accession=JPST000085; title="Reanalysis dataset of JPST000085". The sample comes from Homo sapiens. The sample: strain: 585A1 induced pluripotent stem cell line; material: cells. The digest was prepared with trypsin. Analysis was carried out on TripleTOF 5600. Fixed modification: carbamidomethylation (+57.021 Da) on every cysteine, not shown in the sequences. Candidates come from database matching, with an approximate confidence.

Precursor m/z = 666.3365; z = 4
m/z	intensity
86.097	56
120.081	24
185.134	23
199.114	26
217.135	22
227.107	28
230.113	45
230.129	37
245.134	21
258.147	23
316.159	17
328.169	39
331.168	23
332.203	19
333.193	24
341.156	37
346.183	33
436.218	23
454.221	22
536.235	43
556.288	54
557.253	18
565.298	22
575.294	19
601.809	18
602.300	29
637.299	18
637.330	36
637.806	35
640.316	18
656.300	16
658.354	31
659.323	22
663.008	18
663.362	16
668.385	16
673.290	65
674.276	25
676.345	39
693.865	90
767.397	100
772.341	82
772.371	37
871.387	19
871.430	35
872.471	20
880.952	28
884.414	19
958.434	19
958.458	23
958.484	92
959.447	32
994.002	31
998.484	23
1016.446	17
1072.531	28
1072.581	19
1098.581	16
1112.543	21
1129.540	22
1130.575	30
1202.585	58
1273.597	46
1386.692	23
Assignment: TQTPFTPENLFLAMLSVVHCNSR
Probability: 99%
Alternative assignments: n/a
PTMs: only the fixed ones
Monoisotopic mass: 2661.3043 Da
Error: +4.7 ppm
Bonds covered: 14 of 22
Species: Homo sapiens
Order not fixed by the main ion series: T1-Q2, P4-F5, P7-E8, N9-L10, M14-L15, C20-R23
Labelled peaks:
86.097: imm L/I
120.081: imm F
230.113: b2
245.134: ML internal
331.168: b3
436.218: y7(2+)
536.235: y4
575.294: b5
637.299: y11(2+)
663.008: y17(3+)
673.290: y5
676.345: b6
693.865: y12(2+)
767.397: y13(2+)
772.341: y6
871.430: y7
880.952: y15(2+)
884.414: b8-18
958.458: y8
994.002: y17(2+)
998.484: b9-18
1112.543: b10-17
1129.540: b10
1202.585: y10
1273.597: y11
1386.692: y12